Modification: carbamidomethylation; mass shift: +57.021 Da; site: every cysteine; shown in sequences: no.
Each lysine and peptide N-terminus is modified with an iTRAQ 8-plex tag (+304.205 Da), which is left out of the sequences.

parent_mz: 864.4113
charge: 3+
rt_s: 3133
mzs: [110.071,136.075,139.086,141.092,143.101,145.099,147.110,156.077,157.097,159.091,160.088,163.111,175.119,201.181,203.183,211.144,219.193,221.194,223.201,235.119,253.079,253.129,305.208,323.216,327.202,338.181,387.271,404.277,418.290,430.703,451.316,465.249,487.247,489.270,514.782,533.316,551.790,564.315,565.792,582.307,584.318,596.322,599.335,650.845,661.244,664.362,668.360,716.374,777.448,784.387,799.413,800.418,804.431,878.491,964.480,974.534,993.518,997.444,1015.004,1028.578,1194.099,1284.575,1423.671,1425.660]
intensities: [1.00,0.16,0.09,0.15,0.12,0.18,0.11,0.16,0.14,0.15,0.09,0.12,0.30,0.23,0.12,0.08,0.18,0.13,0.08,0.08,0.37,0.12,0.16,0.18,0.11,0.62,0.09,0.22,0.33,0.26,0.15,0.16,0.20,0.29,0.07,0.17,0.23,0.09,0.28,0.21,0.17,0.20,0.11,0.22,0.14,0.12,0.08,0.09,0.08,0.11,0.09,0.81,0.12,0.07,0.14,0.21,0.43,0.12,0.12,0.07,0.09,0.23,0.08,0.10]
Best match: VEMITDHIGMVYSGM(ox)GPDYR
Confidence: medium
Other possibilities: VEMITDHIGM(ox)VYSGMGPDYR [very low]
Source protein: Proteasome subunit alpha type (C7M84_008582, A0A423T969); Organism: Penaeus vannamei; Precursor neutral mass: 2590.212 Da
Identified fragments under the best match:
* 110.071 = imm(H)
* 136.075 = imm(Y)
* 175.119 = y1
* 338.181 = y2
* 404.277 = b1
* 533.316 = b2
* 565.792 = b7 2+
* 650.845 = b9 2+
* 664.362 = b3
* 716.374 = b10 2+
* 777.448 = b4
* 878.491 = b5
* 993.518 = b6

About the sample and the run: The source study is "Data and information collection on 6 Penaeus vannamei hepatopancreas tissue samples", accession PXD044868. Species sampled: Penaeus vannamei. Experimental condition: material: hepatopancreas; treatment: white spot syndrome virus infection; time: 12 h post infection. Digestion of the proteins employed trypsin. Acquisition was done on Q Exactive HF.